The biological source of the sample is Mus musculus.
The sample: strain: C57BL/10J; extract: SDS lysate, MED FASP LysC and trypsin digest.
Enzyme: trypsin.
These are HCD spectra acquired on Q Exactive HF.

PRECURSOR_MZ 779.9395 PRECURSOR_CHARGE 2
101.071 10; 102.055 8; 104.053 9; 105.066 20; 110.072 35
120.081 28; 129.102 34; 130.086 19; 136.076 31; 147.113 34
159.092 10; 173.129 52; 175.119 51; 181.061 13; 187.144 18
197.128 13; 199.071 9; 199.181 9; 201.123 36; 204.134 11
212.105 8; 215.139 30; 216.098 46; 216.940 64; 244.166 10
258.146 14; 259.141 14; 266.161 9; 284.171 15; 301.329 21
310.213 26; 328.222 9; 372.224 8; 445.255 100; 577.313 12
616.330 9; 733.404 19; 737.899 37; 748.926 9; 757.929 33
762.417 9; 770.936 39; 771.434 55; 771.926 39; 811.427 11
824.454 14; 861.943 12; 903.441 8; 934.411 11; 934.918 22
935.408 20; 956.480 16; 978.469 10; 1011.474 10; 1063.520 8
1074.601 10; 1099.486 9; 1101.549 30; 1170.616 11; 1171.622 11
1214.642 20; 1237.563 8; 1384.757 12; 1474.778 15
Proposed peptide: LTILNDRGVGMLTR (99%)
Elemental formula: C66H119N21O20S
Calculated monoisotopic mass: 1557.8661 Da
Precursor error: -1.1 ppm
Cleavages seen: 6 of 13
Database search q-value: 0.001
Precursor neutral mass: 1557.864 Da
Residues the ladder does not order: L1-T2, L4-D6, G8-V9, G10-T13
Fragment annotation:
  104.053 immonium M
  175.119 y1
  187.144 a2
  197.128 b2-H2O
  215.139 b2
  259.141 y2-NH3
  310.213 b3-H2O
  328.222 b3
  372.224 y3-NH3
  445.255 y8^2
  577.313 y5
  616.330 y11^2
  733.404 y7
  770.936 precursor-H2O^2
  771.434 precursor-NH3^2
  1101.549 y10-NH3
  1214.642 y11-NH3
  1384.757 b13